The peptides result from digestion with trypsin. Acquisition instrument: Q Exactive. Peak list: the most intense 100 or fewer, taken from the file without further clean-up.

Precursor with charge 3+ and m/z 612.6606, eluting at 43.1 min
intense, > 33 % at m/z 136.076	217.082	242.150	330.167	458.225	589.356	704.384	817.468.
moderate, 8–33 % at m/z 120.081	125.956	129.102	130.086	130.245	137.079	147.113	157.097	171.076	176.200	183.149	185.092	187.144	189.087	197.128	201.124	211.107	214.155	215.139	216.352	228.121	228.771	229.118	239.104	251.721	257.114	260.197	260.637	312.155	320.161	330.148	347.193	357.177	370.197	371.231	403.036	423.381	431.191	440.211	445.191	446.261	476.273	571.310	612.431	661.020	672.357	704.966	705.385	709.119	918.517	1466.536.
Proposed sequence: TDLQIPSYTLDLSEIK 99%
Formula: C82H134N18O29 | Mass error: +1.9 ppm | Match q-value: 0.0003 | Specificity: one end was not made by the enzyme
Peak annotations: 136.076 imm(Y), 704.384 y6+, 458.225 b4+, 217.082 b2+, 330.167 b3+, 589.356 y5+, 242.150 internal LQ, 817.468 y7+, 229.118 internal DL, 129.102 y1-H2O+, 571.310 b5+, 476.273 y4+, 147.113 y1+, 918.517 y8+, 260.197 y2+, 187.144 internal TL-CO, 189.087 a2+, 185.092 internal PS, 705.385 y6+ M+1, 371.231 y3-H2O+, 137.079 imm(Y) M+1, 312.155 b3-H2O+, 201.124 internal LS, 357.177 internal DLQ, 445.191 internal DLSE, 214.155 internal LQ-CO, 197.128 internal TL-H2O, 215.139 internal TL, 157.097 internal PS-CO, 130.086 y1-NH3+, 440.211 b4-H2O+